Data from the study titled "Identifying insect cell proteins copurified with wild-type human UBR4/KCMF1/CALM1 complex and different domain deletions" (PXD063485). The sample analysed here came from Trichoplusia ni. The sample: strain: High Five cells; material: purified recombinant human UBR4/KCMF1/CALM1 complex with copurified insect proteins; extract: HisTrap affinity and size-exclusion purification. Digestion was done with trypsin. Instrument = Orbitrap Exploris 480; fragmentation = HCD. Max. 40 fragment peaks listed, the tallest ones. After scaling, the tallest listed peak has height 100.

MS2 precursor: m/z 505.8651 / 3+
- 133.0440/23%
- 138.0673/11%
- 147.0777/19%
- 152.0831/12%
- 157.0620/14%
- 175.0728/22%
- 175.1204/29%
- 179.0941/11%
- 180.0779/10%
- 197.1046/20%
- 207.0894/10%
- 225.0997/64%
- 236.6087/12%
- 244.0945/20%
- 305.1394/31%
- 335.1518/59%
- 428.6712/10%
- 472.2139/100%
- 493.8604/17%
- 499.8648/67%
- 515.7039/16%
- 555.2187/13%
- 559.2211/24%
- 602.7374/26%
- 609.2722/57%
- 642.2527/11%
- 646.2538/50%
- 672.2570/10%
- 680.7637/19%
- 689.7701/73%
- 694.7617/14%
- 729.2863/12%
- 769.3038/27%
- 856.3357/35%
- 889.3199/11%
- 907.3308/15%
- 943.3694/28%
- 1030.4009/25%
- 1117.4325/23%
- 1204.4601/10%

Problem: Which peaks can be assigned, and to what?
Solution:
m/z 175.1204: y1 +R
m/z 335.1518: y2 +C[Carbamidomethyl]
m/z 472.2139: y3 +H
m/z 236.6087: y3(2+)
m/z 609.2722: y4 +H
m/z 305.1394: y4(2+)
m/z 769.3038: y5 +C[Carbamidomethyl]
m/z 856.3357: y6 +S
m/z 428.6712: y6(2+)
m/z 943.3694: y7 +S
m/z 1030.4009: y8 +S
m/z 515.7039: y8(2+)
m/z 1117.4325: y9 +S
m/z 559.2211: y9(2+)
m/z 1204.4601: y10 +S
m/z 602.7374: y10(2+)
m/z 646.2538: y11(2+) +S
m/z 689.7701: y12(2+) +S
m/z 225.0997: b2 +HS
m/z 907.3308: b9
m/z 680.7637: y12-H2O(2+)
m/z 207.0894: b2-H2O
m/z 555.2187: b6-H2O
m/z 642.2527: b7-H2O
m/z 729.2863: b8-H2O
m/z 889.3199: b9-H2O
m/z 197.1046: a2
m/z 499.8648: p-H2O(3+)
m/z 147.0777: int. SS-CO
m/z 157.0620: int. SS-H2O
m/z 175.0728: int. SS
m/z 133.0440: C(cam) immonium

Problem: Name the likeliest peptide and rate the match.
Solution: HSSSSSSSC[Carbamidomethyl]HHC[Carbamidomethyl]R, confident

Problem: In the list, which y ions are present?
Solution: y1, y2, y3, y4, y5, y6, y7, y8, y9, y10, y11 and y12.